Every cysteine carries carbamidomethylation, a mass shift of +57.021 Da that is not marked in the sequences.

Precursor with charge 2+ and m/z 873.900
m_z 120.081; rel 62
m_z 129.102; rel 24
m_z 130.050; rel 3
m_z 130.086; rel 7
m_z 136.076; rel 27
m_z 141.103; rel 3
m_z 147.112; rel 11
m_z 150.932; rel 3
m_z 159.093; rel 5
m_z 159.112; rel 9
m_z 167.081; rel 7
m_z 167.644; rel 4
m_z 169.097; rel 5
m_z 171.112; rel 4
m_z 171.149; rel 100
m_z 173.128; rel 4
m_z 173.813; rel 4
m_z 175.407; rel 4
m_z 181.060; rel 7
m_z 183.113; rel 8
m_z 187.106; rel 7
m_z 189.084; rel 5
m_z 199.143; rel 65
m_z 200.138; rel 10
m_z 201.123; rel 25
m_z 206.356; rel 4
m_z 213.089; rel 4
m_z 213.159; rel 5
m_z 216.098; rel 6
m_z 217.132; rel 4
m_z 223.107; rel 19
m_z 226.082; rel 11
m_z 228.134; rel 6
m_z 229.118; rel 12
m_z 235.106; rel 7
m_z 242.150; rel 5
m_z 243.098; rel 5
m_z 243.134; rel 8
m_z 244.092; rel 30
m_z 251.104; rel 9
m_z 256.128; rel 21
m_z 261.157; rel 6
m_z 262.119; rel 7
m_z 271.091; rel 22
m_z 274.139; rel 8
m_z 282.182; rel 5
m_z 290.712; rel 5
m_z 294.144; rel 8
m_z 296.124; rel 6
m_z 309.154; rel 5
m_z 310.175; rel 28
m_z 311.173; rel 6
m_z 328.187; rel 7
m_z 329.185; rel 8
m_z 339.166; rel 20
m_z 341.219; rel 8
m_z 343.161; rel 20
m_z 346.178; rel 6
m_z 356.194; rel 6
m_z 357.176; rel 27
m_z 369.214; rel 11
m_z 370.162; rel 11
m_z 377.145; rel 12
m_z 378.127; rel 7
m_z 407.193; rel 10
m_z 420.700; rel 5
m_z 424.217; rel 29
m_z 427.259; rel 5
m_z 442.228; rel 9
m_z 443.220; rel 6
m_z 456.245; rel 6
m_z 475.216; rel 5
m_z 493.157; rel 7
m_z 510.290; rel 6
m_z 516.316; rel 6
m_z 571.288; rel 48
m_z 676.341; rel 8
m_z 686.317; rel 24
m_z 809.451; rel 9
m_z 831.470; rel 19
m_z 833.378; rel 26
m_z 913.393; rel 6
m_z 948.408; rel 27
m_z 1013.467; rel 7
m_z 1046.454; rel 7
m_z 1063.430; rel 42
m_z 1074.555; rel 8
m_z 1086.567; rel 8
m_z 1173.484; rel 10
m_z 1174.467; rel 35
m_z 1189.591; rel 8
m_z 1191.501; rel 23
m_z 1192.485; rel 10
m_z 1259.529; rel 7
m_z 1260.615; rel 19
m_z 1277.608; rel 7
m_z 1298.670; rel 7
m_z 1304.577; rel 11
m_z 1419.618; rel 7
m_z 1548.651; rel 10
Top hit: VVEN[Deamidated]LQDDFDFNYK (good); or VVENLQDDFDFNYK picked at isotope +1 (speculative)
The extra dalton could be deamidation or an isotope peak.
Calculated mass: 1745.7784 Da | Bond coverage: 12 of 13 | Protein: Signal transducer and activator of transcription 3 (STAT3, P40763) | Taxon: Homo sapiens | Precursor neutral mass: 1745.785 Da
Ions assigned under the best match:
120.081  imm(F)
129.102  y1-H2O
130.086  y1-NH3
136.076  imm(Y)
147.112  y1
171.149  a2
199.143  b2
201.123  VE-CO internal
216.098  QD-CO internal
229.118  VE internal
242.150  LQ internal
244.092  QD internal
262.119  FN internal
310.175  y2
328.187  b3
357.176  N[Deamidated]LQ internal
377.145  DFN internal
378.127  DDF internal
407.193  y3-NH3
424.217  y3
443.220  b4
493.157  DDFD internal
571.288  y4
686.317  y5
833.378  y6
948.408  y7
1063.430  y8
1173.484  y9-H2O
1174.467  y9-NH3
1191.501  y9
1304.577  y10
1419.618  y11
1548.651  y12

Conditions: Sample from Homo sapiens. The sample: material: colon mucosa biopsy (sigmoid); clinical group: healthy control; method: nanoLC C18, Q Exactive Plus, positive DDA, label-free. The enzyme used for digestion was trypsin. How were the ions fragmented? By HCD.